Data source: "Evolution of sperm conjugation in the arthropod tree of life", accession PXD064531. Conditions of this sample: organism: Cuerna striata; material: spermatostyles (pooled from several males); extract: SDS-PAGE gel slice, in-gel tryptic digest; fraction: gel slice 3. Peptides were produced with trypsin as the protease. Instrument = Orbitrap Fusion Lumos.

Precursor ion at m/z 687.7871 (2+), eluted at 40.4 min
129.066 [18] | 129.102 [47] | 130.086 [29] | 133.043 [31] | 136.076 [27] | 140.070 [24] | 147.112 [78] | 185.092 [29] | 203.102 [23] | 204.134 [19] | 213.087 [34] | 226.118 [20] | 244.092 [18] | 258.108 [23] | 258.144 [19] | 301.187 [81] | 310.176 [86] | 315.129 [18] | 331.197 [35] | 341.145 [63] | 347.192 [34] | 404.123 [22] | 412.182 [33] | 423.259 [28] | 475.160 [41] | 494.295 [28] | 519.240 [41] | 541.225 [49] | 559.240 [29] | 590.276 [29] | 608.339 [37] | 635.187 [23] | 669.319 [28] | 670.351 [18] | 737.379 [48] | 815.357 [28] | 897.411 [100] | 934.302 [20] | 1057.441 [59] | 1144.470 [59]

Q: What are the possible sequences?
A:
  ETSC[Carbamidomethyl]C[Carbamidomethyl]ENALYK (prob. 99%)

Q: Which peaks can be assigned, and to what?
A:
y1	147.11
y2	310.18
y3	423.26
y4	494.30
y5	608.34
y6	737.38
y7	897.41
y8	1057.44
y9	1144.47
y1-H2O	129.10
y1-NH3	130.09
b2-H2O	213.09
b8-H2O	934.30
a2	203.10
int EN	244.09
int ENA	315.13
int C[Carbamidomethyl]EN	404.12
int C[Carbamidomethyl]ENA	475.16
immonium C(cam)	133.04
immonium Y	136.08

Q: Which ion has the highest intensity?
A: It is y7 at m/z 897.411: the last 7 residues (CENALYK), charge 1+.

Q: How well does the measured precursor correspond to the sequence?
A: Error in ppm: +0.4 (calculated m/z 687.7869).